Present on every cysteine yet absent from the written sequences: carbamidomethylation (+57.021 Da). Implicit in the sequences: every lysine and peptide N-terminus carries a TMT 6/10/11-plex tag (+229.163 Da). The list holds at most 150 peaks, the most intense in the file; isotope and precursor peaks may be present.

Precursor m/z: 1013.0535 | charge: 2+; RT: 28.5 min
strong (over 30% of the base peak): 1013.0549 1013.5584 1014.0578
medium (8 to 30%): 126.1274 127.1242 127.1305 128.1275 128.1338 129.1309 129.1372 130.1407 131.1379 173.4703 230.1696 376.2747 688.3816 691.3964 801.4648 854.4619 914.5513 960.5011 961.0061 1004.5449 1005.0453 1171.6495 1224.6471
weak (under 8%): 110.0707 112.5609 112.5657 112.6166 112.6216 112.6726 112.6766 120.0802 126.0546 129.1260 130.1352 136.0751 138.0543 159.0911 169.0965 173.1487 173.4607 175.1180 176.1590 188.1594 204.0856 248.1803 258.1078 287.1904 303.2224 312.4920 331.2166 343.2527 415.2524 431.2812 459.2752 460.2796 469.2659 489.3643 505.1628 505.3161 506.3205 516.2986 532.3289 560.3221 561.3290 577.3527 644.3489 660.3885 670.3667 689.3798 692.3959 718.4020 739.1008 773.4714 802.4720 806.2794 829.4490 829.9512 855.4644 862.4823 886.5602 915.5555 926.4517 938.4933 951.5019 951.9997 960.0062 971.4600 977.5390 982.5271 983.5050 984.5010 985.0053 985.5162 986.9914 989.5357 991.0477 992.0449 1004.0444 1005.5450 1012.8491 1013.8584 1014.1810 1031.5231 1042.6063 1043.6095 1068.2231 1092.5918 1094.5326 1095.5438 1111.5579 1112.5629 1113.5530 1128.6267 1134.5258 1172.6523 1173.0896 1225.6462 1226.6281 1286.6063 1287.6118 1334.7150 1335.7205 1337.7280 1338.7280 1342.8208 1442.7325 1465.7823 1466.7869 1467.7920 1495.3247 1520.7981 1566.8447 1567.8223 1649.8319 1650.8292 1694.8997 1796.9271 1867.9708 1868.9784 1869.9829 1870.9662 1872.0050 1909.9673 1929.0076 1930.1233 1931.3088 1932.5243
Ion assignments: 376.2747 (y1), 505.3161 (y2), 691.3964 (y3), 854.4619 (y4), 983.5050 (y5), 1111.5579 (y6), 1224.6471 (y7), 1337.7280 (y8), 1465.7823 (y9), 1566.8447 (y10), 1694.8997 (y11), 331.2166 (b1), 459.2752 (b2), 560.3221 (b3), 688.3816 (b4), 801.4648 (b5), 914.5513 (b6), 1042.6063 (b7), 1171.6495 (b8), 1334.7150 (b9), 1520.7981 (b10), 1649.8319 (b11), 1094.5326 (y6-NH3), 670.3667 (b4-H2O), 303.2224 (a1), 431.2812 (a2), 532.3289 (a3), 660.3885 (a4), 773.4714 (a5), 886.5602 (a6), 1004.0444 (precursor-H2O++), 1004.5449 (precursor-NH3++), 1013.0549 (precursor++), 258.1078 (int. QE), 136.0751 (immonium Y), 159.0911 (immonium W), 230.1696 (intact tag), 126.1274 (reporter), 127.1242 (reporter), 127.1305 (reporter), 128.1275 (reporter), 128.1338 (reporter), 129.1260 (reporter), 129.1309 (reporter), 129.1372 (reporter), 130.1352 (reporter), 130.1407 (reporter), 131.1379 (reporter), 460.2796 (b2 isotope), 506.3205 (y2 isotope), 561.3290 (b3 isotope), 689.3798 (b4 isotope), 692.3959 (y3 isotope), 802.4720 (b5 isotope), 855.4644 (y4 isotope), 915.5555 (b6 isotope), 984.5010 (y5 isotope), 1005.0453 (precursor-NH3++ isotope), 1005.5450 (precursor-NH3++ 2nd isotope), 1013.5584 (precursor++ isotope), 1014.0578 (precursor++ 2nd isotope), 1043.6095 (b7 isotope), 1095.5438 (y6-NH3 isotope), 1112.5629 (y6 isotope), 1172.6523 (b8 isotope), 1225.6462 (y7 isotope), 1335.7205 (b9 isotope), 1338.7280 (y8 isotope), 1466.7869 (y9 isotope), 1467.7920 (y9 2nd isotope)
Proposed peptides: {"TQTQILQEYWEK": "near certain, 99%"}
Calculated mass: 2024.0984 Da
Bond coverage: 11 of 11
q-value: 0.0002
Protein match: DUF4484 domain-containing protein (CTHT_0070200, G0SHJ1)
Position in protein: 143-154
Residues whose order the peaks leave open: none

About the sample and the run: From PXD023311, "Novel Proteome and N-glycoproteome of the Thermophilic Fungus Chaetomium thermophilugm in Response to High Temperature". The specimen is from Thermochaetoides thermophila. Recorded for this sample: strain: CGMCC 3.17990; material: mycelium; medium: CCM medium; time: 3 days growth; temperature: 30, 50 and 55 °C mixed in one TMT set; fraction: 3. Proteolysis: trypsin. Instrument: Q Exactive Plus, HCD.